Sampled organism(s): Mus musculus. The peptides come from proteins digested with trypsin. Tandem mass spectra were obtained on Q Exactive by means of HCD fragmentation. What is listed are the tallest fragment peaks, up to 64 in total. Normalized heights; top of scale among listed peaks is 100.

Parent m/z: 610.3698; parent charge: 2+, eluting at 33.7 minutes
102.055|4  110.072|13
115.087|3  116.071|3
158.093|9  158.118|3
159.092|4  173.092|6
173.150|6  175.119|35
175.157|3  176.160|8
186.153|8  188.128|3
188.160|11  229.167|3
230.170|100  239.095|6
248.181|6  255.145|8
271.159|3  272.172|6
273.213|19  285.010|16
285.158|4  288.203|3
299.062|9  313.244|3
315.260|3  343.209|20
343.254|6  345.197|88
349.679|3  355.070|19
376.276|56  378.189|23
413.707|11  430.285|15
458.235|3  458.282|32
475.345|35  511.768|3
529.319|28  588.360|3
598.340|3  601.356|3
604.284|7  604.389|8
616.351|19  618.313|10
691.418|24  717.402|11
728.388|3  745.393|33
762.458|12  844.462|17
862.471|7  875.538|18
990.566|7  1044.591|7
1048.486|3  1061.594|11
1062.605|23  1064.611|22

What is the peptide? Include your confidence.
(+229.16)-DLASEVK(+229.16)
Certainty: 0.99
Alternatives: none

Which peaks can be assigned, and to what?
m/z 102.055: E immonium
m/z 230.170: intact tag
m/z 345.197: b1
m/z 376.276: y1
m/z 430.285: a2
m/z 458.282: b2
m/z 475.345: y2
m/z 529.319: b3
m/z 588.360: a4
m/z 598.340: b4-H2O
m/z 604.389: y3
m/z 616.351: b4
m/z 691.418: y4
m/z 717.402: a5
m/z 745.393: b5
m/z 762.458: y5
m/z 844.462: b6
m/z 875.538: y6

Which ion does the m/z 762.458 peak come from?
m/z 762.458: y5, the last 5 residues (ASEVK), charge 1+.

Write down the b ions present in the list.
b1, b2, b3, b4, b5 and b6.

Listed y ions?
y1, y2, y3, y4, y5 and y6.

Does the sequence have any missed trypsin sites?
No missed sites.